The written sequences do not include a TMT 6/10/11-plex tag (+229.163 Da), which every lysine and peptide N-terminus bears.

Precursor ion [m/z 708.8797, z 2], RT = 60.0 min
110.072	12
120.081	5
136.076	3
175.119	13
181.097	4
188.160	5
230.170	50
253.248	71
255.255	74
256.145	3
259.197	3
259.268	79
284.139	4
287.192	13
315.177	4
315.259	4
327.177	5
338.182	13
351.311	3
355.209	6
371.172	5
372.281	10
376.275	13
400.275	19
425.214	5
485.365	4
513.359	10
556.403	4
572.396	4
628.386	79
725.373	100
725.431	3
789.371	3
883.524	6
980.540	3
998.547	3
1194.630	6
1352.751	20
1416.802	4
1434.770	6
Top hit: GLLDPWSPM[Oxidation]R
Conf.: 90%
Alternative assignments: GLLDPWSP[Oxidation]MR (prob. 5%)
Modifications: oxidation on M9 | Formula: C61[13C]4H102N15[15N]O17S | Calculated mass: 1415.7434 Da | Precursor error: +1.0 ppm | Backbone bonds with an ion: 6 of 9
Fragment assignments under the best match:
725.373 y6-CH4SO
628.386 b4
230.170 whole tag
400.275 b2
175.119 y1
287.192 b1
513.359 b3
372.281 a2
355.209 y3-CH4SO
371.172 internal PWS
485.365 a3
998.547 b7
259.197 a1
980.540 b7-H2O
789.371 y6

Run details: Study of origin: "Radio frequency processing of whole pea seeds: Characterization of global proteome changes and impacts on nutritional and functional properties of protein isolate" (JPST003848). The biological source of the sample is Lathyrus oleraceus subsp. oleraceus. Conditions of this sample: material: seed protein isolate. Digestion was done with trypsin. The experiment used Q Exactive as its mass spectrometer.